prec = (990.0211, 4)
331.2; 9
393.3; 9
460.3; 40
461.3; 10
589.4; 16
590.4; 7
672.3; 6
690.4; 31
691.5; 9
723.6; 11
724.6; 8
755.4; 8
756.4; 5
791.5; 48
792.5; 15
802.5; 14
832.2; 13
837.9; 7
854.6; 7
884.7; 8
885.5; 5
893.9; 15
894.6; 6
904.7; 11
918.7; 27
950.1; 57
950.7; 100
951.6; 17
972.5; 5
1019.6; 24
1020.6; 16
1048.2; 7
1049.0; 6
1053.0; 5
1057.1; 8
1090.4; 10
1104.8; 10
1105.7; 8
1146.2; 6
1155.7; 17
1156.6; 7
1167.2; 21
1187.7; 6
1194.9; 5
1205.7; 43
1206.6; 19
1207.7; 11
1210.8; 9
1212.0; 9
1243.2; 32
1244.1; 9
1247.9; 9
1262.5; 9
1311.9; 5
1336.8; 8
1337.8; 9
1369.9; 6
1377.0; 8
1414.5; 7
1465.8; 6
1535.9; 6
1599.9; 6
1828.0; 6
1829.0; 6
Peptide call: HNELLGATIIGHDVSDLIPVLTLAQMWDITTEEVGR
Est. probability: 90%
PTMs: none
Chemical formula: C175H282N46O56S
Share of listed intensity explained: 49%
Cleavages seen: 15 of 35
Observed mass: 3956.055 Da
Peak assignments: 331.2: y3, 460.3: y4, 461.3: y4 isotope, 589.4: y5, 672.3: y6-H2O, 690.4: y6, 691.5: y6 isotope, 791.5: y7, 792.5: y7 isotope, 832.2: b24(3+), 893.9: b17(2+), 904.7: y8, 950.1: b18(2+), 1019.6: y9, 1020.6: y9 isotope, 1048.2: b20(2+), 1104.8: b21(2+), 1146.2: b22-H2O(2+), 1187.7: y10-H2O, 1205.7: y10, 1206.6: y10 isotope, 1212.0: b23(2+), 1336.8: y11, 1377.0: b26(2+), 1535.9: y13

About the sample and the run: Source organism: Cutibacterium granulosum DSM 20700. For digestion, trypsin was used. The spectra come from Orbitrap Fusion Lumos, and fragmentation was by CID. Fragment masses are of low resolution, good to about 0.5 m/z.